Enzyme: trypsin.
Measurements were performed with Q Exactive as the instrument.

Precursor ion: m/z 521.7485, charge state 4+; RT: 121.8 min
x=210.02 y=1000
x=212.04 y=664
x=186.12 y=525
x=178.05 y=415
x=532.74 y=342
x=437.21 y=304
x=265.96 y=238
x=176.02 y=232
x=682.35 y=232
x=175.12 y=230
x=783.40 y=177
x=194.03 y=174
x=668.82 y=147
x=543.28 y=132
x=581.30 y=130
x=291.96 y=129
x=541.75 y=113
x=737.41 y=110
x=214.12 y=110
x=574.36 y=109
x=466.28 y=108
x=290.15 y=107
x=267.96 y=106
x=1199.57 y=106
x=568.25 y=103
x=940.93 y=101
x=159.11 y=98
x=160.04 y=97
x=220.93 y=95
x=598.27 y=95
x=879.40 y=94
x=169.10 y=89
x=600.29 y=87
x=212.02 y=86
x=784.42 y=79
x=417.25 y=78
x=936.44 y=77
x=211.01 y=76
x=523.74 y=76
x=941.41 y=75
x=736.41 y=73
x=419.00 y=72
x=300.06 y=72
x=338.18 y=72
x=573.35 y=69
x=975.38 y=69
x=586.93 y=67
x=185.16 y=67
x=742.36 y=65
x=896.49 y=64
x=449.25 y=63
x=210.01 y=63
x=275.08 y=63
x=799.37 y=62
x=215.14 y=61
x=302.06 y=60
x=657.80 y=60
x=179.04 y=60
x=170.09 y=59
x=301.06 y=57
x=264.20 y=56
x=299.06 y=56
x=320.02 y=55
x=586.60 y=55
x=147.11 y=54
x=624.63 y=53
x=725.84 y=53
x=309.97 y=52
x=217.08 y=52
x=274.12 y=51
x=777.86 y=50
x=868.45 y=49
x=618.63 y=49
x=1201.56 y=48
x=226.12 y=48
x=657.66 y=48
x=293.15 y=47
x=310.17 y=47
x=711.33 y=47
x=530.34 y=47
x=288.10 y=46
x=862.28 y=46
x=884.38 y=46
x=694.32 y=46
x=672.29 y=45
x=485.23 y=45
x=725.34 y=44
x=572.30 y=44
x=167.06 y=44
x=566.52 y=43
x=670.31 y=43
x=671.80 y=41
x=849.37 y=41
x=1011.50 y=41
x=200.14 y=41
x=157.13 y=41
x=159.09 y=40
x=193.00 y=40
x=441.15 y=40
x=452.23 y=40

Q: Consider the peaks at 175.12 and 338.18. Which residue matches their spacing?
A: Gap of 163.06 observed, consistent with residue mass 163.06 for tyrosine (Y).

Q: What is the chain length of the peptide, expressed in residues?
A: 17 amino acid residues.

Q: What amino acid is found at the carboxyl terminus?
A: Arginine [R].

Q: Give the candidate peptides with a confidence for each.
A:
* NVLC[Carbamidomethyl]NFHGMDLTTDKYR	99%

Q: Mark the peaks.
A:
- y1, 175.12
- y2, 338.18
- y3, 466.28
- y4, 581.30
- y5, 682.35
- y6, 783.40
- y7, 896.49
- y8, 1011.50
- y10, 1199.57
- y10++, 600.29
- y11++, 668.82
- y12++, 742.36
- y13++, 799.37
- y14++, 879.40
- y14+++, 586.60
- b2, 214.12
- y3-NH3, 449.25
- b3-NH3, 310.17
- a2, 186.12
- HGMD internal, 441.15
- y14+++ isotope, 586.93

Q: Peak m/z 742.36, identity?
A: m/z 742.36: y12++, the last 12 residues (FHGMDLTTDKYR), charge 2+.

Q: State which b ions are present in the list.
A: b2.